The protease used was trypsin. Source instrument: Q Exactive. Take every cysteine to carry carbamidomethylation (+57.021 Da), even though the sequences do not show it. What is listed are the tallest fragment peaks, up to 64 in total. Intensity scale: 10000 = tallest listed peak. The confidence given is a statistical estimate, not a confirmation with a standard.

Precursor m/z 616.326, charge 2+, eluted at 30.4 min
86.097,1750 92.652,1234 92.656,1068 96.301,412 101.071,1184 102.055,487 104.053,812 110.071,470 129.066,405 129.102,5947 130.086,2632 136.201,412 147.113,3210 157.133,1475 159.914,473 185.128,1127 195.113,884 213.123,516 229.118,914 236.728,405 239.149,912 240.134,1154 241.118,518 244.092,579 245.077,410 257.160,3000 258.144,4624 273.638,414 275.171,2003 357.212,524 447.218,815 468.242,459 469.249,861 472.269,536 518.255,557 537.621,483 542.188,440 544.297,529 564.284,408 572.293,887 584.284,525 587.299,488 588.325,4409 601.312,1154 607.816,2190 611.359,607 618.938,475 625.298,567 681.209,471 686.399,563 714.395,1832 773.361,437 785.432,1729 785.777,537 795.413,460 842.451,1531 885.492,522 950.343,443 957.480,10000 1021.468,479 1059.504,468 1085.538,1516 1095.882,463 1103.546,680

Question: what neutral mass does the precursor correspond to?
1230.637 Da, which is the difference m/z − 1.00728 multiplied by 2.

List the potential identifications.
ALMREIAGDQK
Conf.: secure, 99%
Alternatives: none

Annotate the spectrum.
b9 (957.480) | y1-H2O (129.102) | y2-NH3 (258.144) | y1 (147.113) | y2-H2O (257.160) | y1-NH3 (130.086) | parent-NH3++ (607.816) | y2 (275.171) | b6 (714.395) | Imm-L/I (86.097) | b7 (785.432) | b8 (842.451) | b10 (1085.538) | a2 (157.133) | Imm-Q (101.071) | b5 (601.312) | b2 (185.128) | y10-NH3++ (572.293) | y4 (447.218) | Imm-M (104.053) | int. DQ (244.092) | a6 (686.399) | y5 (518.255) | b4 (472.269) | b5-NH3 (584.284) | Imm-E (102.055) | int. AG (129.066)

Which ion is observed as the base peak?
Identity of m/z 957.480: b9 - the first 9 residues (ALMREIAGD), charge 1+.